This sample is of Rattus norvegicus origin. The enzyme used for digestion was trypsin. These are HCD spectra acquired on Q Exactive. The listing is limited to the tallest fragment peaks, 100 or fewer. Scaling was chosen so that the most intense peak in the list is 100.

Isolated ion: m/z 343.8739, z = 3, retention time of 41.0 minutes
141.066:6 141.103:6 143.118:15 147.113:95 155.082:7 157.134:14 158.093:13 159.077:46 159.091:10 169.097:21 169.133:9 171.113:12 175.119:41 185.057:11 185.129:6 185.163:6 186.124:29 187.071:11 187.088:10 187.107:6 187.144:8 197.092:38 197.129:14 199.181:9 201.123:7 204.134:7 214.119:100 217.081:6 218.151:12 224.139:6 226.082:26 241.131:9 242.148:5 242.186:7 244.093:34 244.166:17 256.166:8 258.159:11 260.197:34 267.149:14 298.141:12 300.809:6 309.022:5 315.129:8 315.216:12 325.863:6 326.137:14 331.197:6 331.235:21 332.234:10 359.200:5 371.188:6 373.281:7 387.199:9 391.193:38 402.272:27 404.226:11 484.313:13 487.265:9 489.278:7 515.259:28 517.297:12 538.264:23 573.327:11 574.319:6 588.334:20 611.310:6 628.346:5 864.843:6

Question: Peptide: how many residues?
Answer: Its length is 9 residues.

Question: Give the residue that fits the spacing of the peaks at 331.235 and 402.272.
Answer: The gap comes to 71.037. The residue that fits is alanine (A), residue mass 71.037.

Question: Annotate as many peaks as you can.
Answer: y1 +K (147.11), y2 +L (260.20), y3 +A (331.24), y4 +A (402.27), b2 +TR (258.16), b3 +E (387.20), b4 +Q (515.26), b5 +L (628.35), y2-H2O (242.19), b2-NH3 (241.13), b5-NH3 (611.31), a3 (359.20), a4 (487.27), internal LAA (256.17)

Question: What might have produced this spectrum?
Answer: TREQLAALK
Reliability: 99%

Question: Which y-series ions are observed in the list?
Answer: y1, y2, y3 and y4.